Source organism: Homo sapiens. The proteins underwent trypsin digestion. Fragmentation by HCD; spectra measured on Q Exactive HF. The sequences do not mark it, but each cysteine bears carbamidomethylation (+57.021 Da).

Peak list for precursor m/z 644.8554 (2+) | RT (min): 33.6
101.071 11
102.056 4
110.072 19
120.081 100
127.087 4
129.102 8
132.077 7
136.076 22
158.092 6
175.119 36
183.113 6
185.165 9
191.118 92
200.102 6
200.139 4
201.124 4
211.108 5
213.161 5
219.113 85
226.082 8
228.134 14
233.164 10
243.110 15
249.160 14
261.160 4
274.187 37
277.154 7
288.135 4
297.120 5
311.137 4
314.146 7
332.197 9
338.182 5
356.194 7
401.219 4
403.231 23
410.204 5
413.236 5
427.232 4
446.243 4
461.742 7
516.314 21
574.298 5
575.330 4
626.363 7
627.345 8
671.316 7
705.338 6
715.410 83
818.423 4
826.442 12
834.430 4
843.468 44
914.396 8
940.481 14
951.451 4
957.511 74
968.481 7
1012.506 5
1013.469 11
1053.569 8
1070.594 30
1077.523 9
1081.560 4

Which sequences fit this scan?
AFLNQAQIEVR
Chance of being right: 99%

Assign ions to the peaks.
120.081 = immonium F, 191.118 = a2, 219.113 = b2, 715.410 = y6, 957.511 = y8, 843.468 = y7, 274.187 = y2, 175.119 = y1, 1070.594 = y9, 403.231 = y3, 516.314 = y4, 243.110 = int NQ, 940.481 = y8-NH3, 228.134 = int LN, 826.442 = y7-NH3, 101.071 = immonium Q, 233.164 = int FL-CO, 332.197 = b3, 627.345 = y5-NH3, 1053.569 = y9-NH3, 626.363 = y5-H2O, 356.194 = int LNQ, 314.146 = int NQA, 200.102 = int QA, 158.092 = y1-NH3, 574.298 = b5, 413.236 = y7-H2O(2+), 446.243 = b4, 427.232 = int LNQA, 261.160 = int FL, 102.056 = immonium E, 200.139 = int LN-CO

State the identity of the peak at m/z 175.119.
m/z 175.119 is due to y1, that is, the last residue (R), charge 1+.

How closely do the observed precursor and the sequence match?
The m/z calculates to 644.8540, so the error is +2.1 ppm.

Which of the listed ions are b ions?
b2, b3, b4 and b5.

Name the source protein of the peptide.
Dual specificity tyrosine-phosphorylation-regulated kinase 1A (DYRK1A, Q13627), residues 195 to 205.